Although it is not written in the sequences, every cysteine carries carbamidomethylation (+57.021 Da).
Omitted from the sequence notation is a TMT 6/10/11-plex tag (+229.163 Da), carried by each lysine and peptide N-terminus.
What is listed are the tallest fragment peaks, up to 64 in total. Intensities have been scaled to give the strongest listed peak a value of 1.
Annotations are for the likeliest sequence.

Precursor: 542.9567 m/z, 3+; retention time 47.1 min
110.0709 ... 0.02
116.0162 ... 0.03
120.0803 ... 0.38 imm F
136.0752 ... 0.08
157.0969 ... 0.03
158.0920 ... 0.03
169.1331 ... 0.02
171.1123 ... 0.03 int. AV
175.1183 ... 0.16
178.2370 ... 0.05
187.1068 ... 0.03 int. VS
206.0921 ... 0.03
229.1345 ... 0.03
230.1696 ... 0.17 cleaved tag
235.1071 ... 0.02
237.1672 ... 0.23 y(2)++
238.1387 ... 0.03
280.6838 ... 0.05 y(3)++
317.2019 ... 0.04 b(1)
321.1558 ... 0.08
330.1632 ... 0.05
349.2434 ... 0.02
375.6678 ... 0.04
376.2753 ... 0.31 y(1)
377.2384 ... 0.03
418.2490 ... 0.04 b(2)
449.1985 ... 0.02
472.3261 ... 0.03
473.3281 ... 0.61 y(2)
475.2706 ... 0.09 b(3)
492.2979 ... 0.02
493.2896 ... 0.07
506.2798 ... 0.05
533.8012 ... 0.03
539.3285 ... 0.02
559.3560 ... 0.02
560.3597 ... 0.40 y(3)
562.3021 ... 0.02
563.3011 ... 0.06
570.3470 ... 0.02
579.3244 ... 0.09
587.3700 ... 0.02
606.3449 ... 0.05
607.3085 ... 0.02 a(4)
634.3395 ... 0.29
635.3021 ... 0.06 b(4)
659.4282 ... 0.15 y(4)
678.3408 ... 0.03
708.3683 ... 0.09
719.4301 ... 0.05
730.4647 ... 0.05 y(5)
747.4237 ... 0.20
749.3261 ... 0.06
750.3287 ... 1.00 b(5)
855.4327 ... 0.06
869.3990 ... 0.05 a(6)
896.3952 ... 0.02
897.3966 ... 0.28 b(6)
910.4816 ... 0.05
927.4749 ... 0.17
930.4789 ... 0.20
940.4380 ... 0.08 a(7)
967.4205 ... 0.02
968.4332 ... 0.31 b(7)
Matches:
1) STGCDFAVSPK: 99%
Explained intensity: 64%
Bonds covered: 10 of 10
Observed mass: 1625.848 Da

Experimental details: Species of origin: Felis catus. Experimental condition: material: kidney medulla. Enzyme used for proteolysis: trypsin. MS used: Orbitrap Fusion Lumos.